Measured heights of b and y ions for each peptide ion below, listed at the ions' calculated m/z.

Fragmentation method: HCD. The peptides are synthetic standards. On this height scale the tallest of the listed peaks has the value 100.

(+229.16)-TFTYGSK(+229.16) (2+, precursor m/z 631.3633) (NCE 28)
[331.218, 100] b1
[376.276, 25] y1
[463.308, 21] y2
[478.286, 72] b2
[520.329, 85] y3
[579.334, 63] b3
[683.393, 74] y4
[742.397, 36] b4
[784.440, 76] y5
[799.419, 10] b5
[886.451, 14] b6
[931.509, 56] y6

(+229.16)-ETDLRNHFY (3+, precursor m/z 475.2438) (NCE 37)
[182.081, 11] y1
[329.150, 7] y2
[359.213, 9] b1
[422.740, 20] b5++
[425.222, 3] y6++
[460.260, 6] b2
[479.761, 32] b6++
[548.291, 33] b7++
[575.287, 100] b3
[688.371, 6] b4
[736.353, 1] y5
[958.516, 5] b6

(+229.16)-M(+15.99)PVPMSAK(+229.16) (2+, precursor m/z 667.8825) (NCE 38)
[376.276, 22] y1
[377.206, 47] b1
[381.723, 13] y5++
[447.313, 13] y2
[474.258, 4] b2
[534.345, 21] y3
[573.327, 13] b3
[665.385, 7] y4
[762.438, 100] y5
[801.420, 3] b5
[861.507, 4] y6
[958.559, 45] y7

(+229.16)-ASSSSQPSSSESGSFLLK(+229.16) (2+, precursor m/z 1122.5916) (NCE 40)
[301.207, 58] b1
[376.276, 100] y1
[388.239, 41] b2
[475.271, 33] b3
[489.360, 53] y2
[562.303, 46] b4
[602.444, 27] y3
[649.335, 55] b5
[749.512, 11] y4
[777.394, 92] b6
[836.544, 9] y5
[874.447, 2] b7
[893.566, 13] y6
[961.479, 13] b8
[980.598, 17] y7
[1048.511, 9] b9
[1109.640, 6] y8
[1135.543, 5] b10
[1196.672, 6] y9
[1264.585, 7] b11
[1283.704, 6] y10
[1351.617, 3] b12
[1370.736, 6] y11
[1408.639, 2] b13
[1467.789, 18] y12
[1495.671, 5] b14

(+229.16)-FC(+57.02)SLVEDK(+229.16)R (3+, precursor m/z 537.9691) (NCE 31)
[175.119, 7] y1
[266.692, 100] y2++
[324.206, 11] y3++
[377.239, 2] b1
[494.803, 1] y6++
[532.377, 2] y2
[618.334, 6] y8++
[624.301, 6] b3
[719.394, 9] b8++
[737.385, 10] b4
[776.446, 1] y4
[836.454, 3] b5
[965.496, 5] b6
[1080.523, 36] b7

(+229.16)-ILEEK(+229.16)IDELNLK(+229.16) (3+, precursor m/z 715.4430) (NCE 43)
[343.254, 98] b1
[376.276, 100] y1
[456.338, 40] b2
[489.360, 40] y2
[536.344, 28] b5++
[585.381, 48] b3
[592.886, 9] b6++
[603.403, 41] y3
[650.400, 86] b7++
[714.424, 33] b4
[714.921, 31] b8++
[715.953, 14] y8++
[716.487, 37] y4
[771.463, 13] b9++
[780.474, 9] y9++
[828.485, 31] b10++
[844.995, 8] y10++
[845.529, 36] y5
[885.027, 3] b11++
[901.537, 12] y11++
[960.556, 20] y6
[1073.640, 9] y7
[1299.792, 5] b7
[1428.835, 3] b8

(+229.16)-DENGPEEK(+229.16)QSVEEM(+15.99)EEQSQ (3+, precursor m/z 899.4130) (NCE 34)
[147.076, 80] y1
[234.108, 84] y2
[345.197, 51] b1
[362.167, 10] y3
[474.240, 20] b2
[588.283, 22] b3
[645.304, 26] b4
[679.354, 60] b8++
[743.383, 57] b9++
[786.899, 87] b10++
[836.433, 76] b11++
[871.399, 18] b6
[900.954, 100] b12++
[965.476, 96] b13++
[1000.442, 17] b7
[1038.993, 16] b14++
[1103.515, 16] b15++
[1168.036, 18] b16++